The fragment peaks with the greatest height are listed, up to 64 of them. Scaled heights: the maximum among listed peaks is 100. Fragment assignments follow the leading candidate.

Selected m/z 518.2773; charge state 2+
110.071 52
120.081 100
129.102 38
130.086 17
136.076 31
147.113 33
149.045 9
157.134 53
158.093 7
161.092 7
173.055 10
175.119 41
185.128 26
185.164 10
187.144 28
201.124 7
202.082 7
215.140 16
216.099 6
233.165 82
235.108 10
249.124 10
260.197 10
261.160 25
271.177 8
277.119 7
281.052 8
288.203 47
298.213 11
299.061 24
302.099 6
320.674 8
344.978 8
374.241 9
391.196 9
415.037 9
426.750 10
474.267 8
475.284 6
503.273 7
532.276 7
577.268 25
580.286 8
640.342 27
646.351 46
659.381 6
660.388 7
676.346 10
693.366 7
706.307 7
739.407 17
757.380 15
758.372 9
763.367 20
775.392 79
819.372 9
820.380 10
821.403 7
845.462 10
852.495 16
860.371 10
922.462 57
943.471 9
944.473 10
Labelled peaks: Imm-F = 120.081, y1-H2O = 129.102, y1-NH3 = 130.086, y1 = 147.113, a2 = 233.165, y2 = 260.197, b2 = 261.160, y3 = 374.241, y4 = 475.284, y6 = 646.351, y7-H2O = 757.380, y7-NH3 = 758.372, y7 = 775.392, y8 = 922.462
Shortlist:
* IFEGNTNIK, 0.99
Measured neutral mass: 1034.540 Da
Probably mixed in: ALLVHDLQK, charge 2, m/z 518.81; its peaks: b2 = 185.128, b3 = 298.213, y5 = 640.342, y6 = 739.407, y7 = 852.495

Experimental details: Protein digestion was performed with trypsin. Data were collected with HCD fragmentation on Orbitrap Exploris 240.